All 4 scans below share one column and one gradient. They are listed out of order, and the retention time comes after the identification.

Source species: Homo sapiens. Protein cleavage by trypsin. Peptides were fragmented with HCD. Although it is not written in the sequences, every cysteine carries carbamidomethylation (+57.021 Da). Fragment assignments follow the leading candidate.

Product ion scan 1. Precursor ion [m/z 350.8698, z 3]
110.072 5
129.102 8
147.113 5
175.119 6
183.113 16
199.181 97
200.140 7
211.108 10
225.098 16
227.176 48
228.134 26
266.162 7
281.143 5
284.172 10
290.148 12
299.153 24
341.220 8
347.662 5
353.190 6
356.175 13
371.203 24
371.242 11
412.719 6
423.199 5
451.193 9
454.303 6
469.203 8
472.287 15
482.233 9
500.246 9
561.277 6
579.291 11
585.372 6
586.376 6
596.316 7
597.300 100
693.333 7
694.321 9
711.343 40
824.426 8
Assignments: y1 147.113 | y2 284.172 | y3 371.203 | y4 500.246 | y5 597.300 | y5++ 299.153 | y6 711.343 | y6++ 356.175 | y7 824.426 | y7++ 412.719 | b2 227.176 | b4 454.303 | y1-H2O 129.102 | y2-H2O 266.162 | y3-H2O 353.190 | y4-H2O 482.233 | y5-H2O 579.291 | y5-H2O++ 290.148 | y6-H2O 693.333 | y6-NH3 694.321 | y6-NH3++ 347.662 | a2 199.181 | internal LN-CO 200.140 | internal SH 225.098 | internal LN 228.134 | internal LLN 341.220 | internal PQ[Deamidated]SH 451.193 | imm. H 110.072
Interpretation: ILLNPQ[Deamidated]SHK
Match confidence: firm
Other possibilities: n/a
Recorded at 29.0 min

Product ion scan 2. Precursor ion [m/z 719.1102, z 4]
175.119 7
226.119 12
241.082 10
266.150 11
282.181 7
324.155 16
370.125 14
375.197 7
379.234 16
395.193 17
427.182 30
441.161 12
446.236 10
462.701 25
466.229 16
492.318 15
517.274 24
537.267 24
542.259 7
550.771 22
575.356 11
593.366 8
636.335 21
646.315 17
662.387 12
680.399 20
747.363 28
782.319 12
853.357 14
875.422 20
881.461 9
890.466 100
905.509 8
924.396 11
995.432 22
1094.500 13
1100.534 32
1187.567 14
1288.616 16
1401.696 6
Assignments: y1 175.119 | y3 375.197 | y4 446.236 | y5 517.274 | y6 646.315 | y7 747.363 | y8 875.422 | y10 1100.534 | y10++ 550.771 | y11 1187.567 | y13 1401.696 | y17++ 890.466 | b7 782.319 | b8 853.357 | b9 924.396 | b10 995.432 | b11 1094.500 | b13 1288.616 | y10-NH3++ 542.259 | y17-H2O++ 881.461 | b2-H2O 241.082 | b3-H2O 370.125 | b4-H2O 441.161 | internal PQ 226.119 | internal APP 266.150 | internal PAL 282.181 | internal PPE 324.155 | internal PPAL 379.234 | internal EAPP 395.193 | internal EEAP 427.182 | internal PPEAA 466.229 | internal PPALL 492.318 | internal PPEAAA 537.267 | internal PPALLT 593.366
Interpretation: EEEAPPEAAAVPPALLTSPQQTEAAAER
Match confidence: firm
Other possibilities: n/a
Recorded at 43.2 min

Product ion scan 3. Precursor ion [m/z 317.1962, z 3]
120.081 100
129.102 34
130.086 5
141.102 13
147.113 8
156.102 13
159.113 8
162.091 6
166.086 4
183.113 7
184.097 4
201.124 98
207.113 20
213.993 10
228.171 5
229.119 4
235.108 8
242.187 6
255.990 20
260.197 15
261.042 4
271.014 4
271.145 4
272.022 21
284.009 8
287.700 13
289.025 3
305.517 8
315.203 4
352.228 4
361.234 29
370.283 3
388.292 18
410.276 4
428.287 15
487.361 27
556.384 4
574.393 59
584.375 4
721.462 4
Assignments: y1 147.113 | y2 260.197 | y3 388.292 | y4 487.361 | y5 574.393 | y5++ 287.700 | y6 721.462 | y6++ 361.234 | b2 229.119 | y1-H2O 129.102 | y1-NH3 130.086 | y2-H2O 242.187 | y3-H2O 370.283 | y5-H2O 556.384 | y6-H2O++ 352.228 | a2 201.124 | internal FS-CO 207.113 | internal VK 228.171 | internal FS 235.108 | internal SVK 315.203 | internal SVKL 428.287 | imm. F 120.081
Interpretation: DIFSVKLK
Match confidence: firm
Other possibilities: n/a
Recorded at 39.3 min

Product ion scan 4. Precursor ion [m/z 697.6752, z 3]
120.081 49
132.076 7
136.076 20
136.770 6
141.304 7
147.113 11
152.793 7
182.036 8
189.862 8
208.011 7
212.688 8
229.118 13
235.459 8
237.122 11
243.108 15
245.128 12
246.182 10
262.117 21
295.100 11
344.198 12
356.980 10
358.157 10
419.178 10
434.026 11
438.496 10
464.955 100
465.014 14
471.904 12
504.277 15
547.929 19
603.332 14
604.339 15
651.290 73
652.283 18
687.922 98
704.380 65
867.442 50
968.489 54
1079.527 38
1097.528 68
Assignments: y1 147.113 | y2 246.182 | y5 603.332 | y6 704.380 | y7 867.442 | y8 968.489 | y9 1097.528 | b2 243.108 | b5 651.290 | y9-H2O 1079.527 | internal VE 229.118 | internal FP 245.128 | internal FN 262.117 | internal PFV 344.198 | internal VEE 358.157 | imm. F 120.081 | imm. Y 136.076
Interpretation: NQFNFPFVETYTVEEVK
Match confidence: firm
Other possibilities: n/a
Recorded at 68.2 min